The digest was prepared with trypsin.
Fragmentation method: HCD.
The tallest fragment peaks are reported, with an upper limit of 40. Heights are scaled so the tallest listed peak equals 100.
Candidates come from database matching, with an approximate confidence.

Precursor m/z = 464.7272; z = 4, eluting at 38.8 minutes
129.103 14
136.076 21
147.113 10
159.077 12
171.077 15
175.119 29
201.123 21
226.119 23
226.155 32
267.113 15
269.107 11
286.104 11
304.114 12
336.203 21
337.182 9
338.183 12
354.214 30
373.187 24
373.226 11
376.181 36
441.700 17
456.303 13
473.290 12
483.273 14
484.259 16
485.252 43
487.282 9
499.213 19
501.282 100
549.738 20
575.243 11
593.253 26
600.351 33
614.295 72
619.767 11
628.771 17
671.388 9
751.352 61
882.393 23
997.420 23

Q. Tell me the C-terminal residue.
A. That is arginine (R).

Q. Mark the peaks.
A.
Imm-Y	136.08
int. AS	159.08
y1	175.12
int. PQ	226.12
b2	226.16
int. MH	269.11
int. STD-H2O	286.10
int. STD	304.11
y2	338.18
b3	354.21
int. PQF	373.19
y5^2	376.18
y6^2	441.70
a4	473.29
b4-H2O	483.27
b4-NH3	484.26
y3	485.25
y7^2	499.21
b4	501.28
y8^2	549.74
y9^2	593.25
b5	600.35
y4	614.30
y10-H2O^2	619.77
y10^2	628.77
b6	671.39
y5	751.35
y6	882.39
y7	997.42

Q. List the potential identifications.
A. KPQFVASTDMHEFYR
Reliability: firm, 99%

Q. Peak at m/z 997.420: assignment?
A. m/z 997.420: y7, the last 7 residues (DMHEFYR), charge 1+.

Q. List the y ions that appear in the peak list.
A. y1, y2, y3, y4, y5, y6, y7, y8, y9 and y10.

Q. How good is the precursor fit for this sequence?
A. The calculated value is m/z 464.7254, and the resulting error is +4.0 ppm.